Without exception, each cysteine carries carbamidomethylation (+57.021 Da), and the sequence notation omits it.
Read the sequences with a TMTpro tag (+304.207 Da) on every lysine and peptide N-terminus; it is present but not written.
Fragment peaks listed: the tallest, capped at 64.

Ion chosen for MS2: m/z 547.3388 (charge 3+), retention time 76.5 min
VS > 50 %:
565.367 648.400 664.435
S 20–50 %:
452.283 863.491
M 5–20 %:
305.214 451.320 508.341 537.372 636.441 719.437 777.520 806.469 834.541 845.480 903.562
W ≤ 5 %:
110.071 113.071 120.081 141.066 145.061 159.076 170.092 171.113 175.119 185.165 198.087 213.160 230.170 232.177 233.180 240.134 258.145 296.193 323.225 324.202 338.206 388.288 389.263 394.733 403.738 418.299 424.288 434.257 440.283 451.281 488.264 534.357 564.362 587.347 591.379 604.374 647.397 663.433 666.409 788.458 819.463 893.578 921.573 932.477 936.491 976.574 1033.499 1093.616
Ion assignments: 451.320 = y1 +K, 508.341 = y2 +G, 591.379 = y3 +T[Dehydrated], 296.193 = y3^2, 648.400 = y4 +G, 719.437 = y5 +A, 806.469 = y6 +S, 403.738 = y6^2, 863.491 = y7 +G, 976.574 = y8 +I, 452.283 = b1 +F, 565.367 = b2 +L, 664.435 = b3 +V, 777.520 = b4 +I, 834.541 = b5 +G, 921.573 = b6 +S, 788.458 = y6-18, 394.733 = y6-18^2, 845.480 = y7-18, 903.562 = b6-18, 424.288 = a1, 537.372 = a2, 636.441 = a3, 893.578 = a6, 113.071 = GT[Dehydrated]-28 internal, 141.066 = GT[Dehydrated] internal, 145.061 = GS internal, 159.076 = SA internal, 171.113 = IG internal, 185.165 = LV-28 internal, 198.087 = GT[Dehydrated]G internal, 213.160 = LV internal, 240.134 = IGS-18 internal, 258.145 = IGS internal, 120.081 = imm. F, 305.214 = intact tag
ID: FLVIGSAGT[Dehydrated]GK
How sure: 90%
PTMs: dehydration on T9; Calculated mass: 1638.9954 Da; Precursor mass error: -0.5 ppm; Explained intensity: 86%; Cleavages seen: 10 of 10; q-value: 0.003; Organism: Rattus norvegicus; Observed mass: 1638.995 Da; Order not fixed by the main ion series: none

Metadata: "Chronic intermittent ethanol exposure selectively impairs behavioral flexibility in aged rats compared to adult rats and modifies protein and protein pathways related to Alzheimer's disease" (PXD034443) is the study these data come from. The sample was obtained from Rattus norvegicus. Sample details: material: hippocampus; time: aged (70 weeks old at start); tmt mix: ethanol gavage and water gavage rats; fraction: 1. The peptides result from digestion with trypsin. Acquisition was done on Q Exactive HF.